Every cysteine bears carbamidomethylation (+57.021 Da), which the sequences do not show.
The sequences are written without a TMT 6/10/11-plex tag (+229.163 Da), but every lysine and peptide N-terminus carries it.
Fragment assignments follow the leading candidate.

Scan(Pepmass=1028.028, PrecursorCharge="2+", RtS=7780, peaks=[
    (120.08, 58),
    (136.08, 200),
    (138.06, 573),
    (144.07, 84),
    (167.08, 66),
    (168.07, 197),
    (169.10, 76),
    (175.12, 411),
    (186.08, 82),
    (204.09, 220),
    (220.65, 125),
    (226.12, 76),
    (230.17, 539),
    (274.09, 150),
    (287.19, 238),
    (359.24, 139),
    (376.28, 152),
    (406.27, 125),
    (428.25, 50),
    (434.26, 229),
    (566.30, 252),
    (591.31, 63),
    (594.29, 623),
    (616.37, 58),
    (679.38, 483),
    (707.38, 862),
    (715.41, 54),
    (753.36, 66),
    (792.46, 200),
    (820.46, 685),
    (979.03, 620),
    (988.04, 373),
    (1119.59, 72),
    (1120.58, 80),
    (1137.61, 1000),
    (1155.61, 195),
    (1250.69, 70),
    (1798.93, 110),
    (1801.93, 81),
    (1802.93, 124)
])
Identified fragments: {"175.12": "y1 +R", "359.24": "y3 +AI", "715.41": "y6 +INE", "287.19": "b1 +G", "434.26": "b2 +F", "594.29": "b3 +C", "707.38": "b4 +L", "820.46": "b5 +I", "1137.61": "y10-98", "1250.69": "y11-98", "406.27": "a2", "566.30": "a3", "679.38": "a4", "792.46": "a5", "979.03": "precursor-98^2+", "226.12": "int(PQ)", "120.08": "imm F", "230.17": "intact tag"}
Rank 1: GFCLIPQQS[+79.9663]INEAIR (0.99)
Mods: phosphorylation on S9; Theoretical neutral mass: 2054.0223 Da; Explained intensity: 68%; Bonds covered: 8 of 14; Protein match: Glutamate receptor 1 (Gria1, P23818); Position in protein: 841-855; Protein's organism: Mus musculus; Measured neutral mass: 2054.041 Da; Order not fixed by the main ion series: P6-S9, I10-E12, A13-I14

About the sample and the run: Species: Mus musculus. Sample conditions: method: TMT labelled, phosphopeptide enrichment, LC-MS/MS. The protein sample was treated with trypsin for digestion. The spectra were recorded with HCD fragmentation.